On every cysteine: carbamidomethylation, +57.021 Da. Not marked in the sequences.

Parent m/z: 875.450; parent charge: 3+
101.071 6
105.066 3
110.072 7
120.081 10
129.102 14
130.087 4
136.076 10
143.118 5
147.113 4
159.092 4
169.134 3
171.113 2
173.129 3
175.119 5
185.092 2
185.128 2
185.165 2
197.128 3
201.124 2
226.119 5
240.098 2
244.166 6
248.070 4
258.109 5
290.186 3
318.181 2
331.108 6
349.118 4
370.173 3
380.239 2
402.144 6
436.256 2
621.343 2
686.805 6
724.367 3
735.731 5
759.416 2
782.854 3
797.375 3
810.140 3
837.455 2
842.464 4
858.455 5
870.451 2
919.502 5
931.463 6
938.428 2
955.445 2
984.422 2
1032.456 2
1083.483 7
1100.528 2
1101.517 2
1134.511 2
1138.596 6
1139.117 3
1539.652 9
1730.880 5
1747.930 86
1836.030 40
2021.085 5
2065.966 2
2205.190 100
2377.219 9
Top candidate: SCTAPSGQPPLER[Label:13C(6)15N(4)]PLSSAASLAPGPR[Label:13C(6)15N(4)]
Reliability: speculative
Neutral mass: 2623.328 Da
Assignments:
| m/z | ion |
|---|---|
| 2205.19 | y_22+ |
| 1836.03 | y_18+ |
| 331.11 | b_3-H2O+ |
| 402.14 | b_4-H2O+ |
| 101.07 | Q immonium |
| 226.12 | internal APG |
| 349.12 | b_3+ |
| 248.07 | b_2+ |
| 370.17 | internal PSGQ |
| 185.13 | y_1+ |
| 759.42 | y_23+++ |
| 436.26 | y_4+ |

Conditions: organism=Gallus gallus. Sample conditions: material: mitotic chromosome scaffold; silac mix: SMC2 on versus SMC2 off. The peptides result from digestion with trypsin. Recorded on LTQ Orbitrap Velos.